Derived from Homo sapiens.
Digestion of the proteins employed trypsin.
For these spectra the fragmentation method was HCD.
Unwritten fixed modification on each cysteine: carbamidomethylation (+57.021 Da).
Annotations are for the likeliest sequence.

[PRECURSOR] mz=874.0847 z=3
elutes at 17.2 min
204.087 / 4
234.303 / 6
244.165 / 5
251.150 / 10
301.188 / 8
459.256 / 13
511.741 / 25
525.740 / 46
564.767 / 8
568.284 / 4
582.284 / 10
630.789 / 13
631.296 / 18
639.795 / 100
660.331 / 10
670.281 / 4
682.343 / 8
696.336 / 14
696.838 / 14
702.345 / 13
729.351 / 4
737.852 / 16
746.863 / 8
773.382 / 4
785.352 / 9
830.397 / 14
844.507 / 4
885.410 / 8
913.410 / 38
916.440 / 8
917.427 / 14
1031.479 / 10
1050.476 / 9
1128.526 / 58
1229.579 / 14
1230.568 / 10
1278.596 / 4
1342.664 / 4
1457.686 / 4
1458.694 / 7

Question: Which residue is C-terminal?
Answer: The residue is lysine (K).

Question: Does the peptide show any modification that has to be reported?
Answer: Yes, record deamidation on N22.

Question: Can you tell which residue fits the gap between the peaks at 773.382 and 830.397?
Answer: Peak-to-peak difference 57.015; matches glycine (G), residue mass 57.021.

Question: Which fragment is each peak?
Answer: 244.165 [y2 +PK] | 301.188 [y3 +G] | 459.256 [y5 +SA] | 631.296 [y7 +GN(deam)] | 702.345 [y8 +A] | 773.382 [y9 +A] | 830.397 [y10 +G] | 917.427 [y11 +S] | 1031.479 [y12 +N] | 1128.526 [y13 +P] | 564.767 [y13^2] | 1229.579 [y14 +T] | 1342.664 [y15 +I] | 1457.686 [y16 +D] | 729.351 [y16^2] | 785.352 [b7] | 913.410 [b9 +GA] | 1050.476 [b10 +H] | 525.740 [b10^2] | 582.284 [b11^2 +L] | 1278.596 [b12 +D] | 639.795 [b12^2] | 696.336 [b13^2 +I] | 746.863 [b14^2 +T] | 630.789 [b12-H2O^2] | 737.852 [b14-H2O^2] | 251.150 [int HL] | 696.838 [b13^2 isotope]

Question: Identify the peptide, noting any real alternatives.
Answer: SRSHTSEGAHLDITPNSGAAGN(deam)SAGPK
Estimated probability: 99%

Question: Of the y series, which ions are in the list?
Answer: y2, y3, y5, y7, y8, y9, y10, y11, y12, y13, y14, y15 and y16.

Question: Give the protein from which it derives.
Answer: Protein NDRG1 (NDRG1, Q92597), residues 362 to 388.